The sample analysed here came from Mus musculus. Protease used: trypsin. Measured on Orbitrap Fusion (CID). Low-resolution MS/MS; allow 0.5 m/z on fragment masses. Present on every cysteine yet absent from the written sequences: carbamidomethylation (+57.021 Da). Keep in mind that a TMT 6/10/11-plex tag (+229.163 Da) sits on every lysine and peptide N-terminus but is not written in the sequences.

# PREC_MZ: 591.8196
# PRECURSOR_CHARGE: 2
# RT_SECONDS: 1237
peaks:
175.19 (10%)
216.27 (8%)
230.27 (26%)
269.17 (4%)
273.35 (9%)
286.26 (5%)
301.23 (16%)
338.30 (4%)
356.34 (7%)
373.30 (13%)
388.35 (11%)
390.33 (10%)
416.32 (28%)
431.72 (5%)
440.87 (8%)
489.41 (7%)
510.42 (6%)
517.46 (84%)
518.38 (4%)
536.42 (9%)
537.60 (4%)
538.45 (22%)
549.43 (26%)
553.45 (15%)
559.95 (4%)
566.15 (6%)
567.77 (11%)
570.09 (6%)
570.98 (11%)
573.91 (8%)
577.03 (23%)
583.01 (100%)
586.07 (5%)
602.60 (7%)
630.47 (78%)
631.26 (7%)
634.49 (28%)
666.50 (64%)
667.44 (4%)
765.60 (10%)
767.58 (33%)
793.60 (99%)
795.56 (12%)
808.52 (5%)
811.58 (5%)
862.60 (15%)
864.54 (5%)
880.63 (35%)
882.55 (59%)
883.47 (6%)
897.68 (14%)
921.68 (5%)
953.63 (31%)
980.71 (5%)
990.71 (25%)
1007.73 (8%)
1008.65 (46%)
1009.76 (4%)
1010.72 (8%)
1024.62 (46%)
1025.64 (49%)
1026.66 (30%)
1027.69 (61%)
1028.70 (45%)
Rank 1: ASEIYSQR - 0.99
Modifications: only the fixed ones
Calculated mass: 1181.6243 Da
Backbone bonds with an ion: 7 of 7
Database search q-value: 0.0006
Taxon: Mus musculus
Annotated peaks:
* 175.19 = y1
* 273.35 = a1
* 286.26 = y2-NH3
* 301.23 = b1
* 373.30 = y3-NH3
* 388.35 = b2
* 390.33 = y3
* 489.41 = a3
* 517.46 = b3
* 518.38 = b3 iso1
* 536.42 = y4-NH3
* 537.60 = y4-NH3 iso1
* 553.45 = y4
* 583.01 = precursor-H2O^2+
* 602.60 = a4
* 630.47 = b4
* 666.50 = y5
* 667.44 = y5 iso1
* 765.60 = a5
* 793.60 = b5
* 795.56 = y6
* 862.60 = b6-H2O
* 864.54 = y7-H2O
* 880.63 = b6
* 882.55 = y7
* 883.47 = y7 iso1
* 980.71 = a7
* 990.71 = b7-H2O
* 1008.65 = b7
* 1009.76 = b7 iso1